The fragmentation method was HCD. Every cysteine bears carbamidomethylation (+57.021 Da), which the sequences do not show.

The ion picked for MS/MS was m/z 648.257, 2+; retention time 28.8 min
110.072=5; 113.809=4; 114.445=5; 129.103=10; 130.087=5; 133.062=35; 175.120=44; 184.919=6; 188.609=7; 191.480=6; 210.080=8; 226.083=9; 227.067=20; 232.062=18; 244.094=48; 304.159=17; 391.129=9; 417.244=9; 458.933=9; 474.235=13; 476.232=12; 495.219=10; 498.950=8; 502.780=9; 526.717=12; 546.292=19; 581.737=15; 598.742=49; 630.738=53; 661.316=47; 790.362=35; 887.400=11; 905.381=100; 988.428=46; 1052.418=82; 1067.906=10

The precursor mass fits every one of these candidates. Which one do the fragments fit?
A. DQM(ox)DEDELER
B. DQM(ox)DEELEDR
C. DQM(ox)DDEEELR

A; DQM(ox)DEDELER.

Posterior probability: 99%
Fragment matches: y1 (175.12); b2-H2O (226.08); b2-NH3 (227.07); b2 (244.09); y2 (304.16); b3 (391.13); y3 (417.24); y8^2+ (526.72); y4 (546.29); y9-H2O^2+ (581.74); y5 (661.32); y6 (790.36); y7 (905.38); y8-CH4SO (988.43); y8 (1052.42)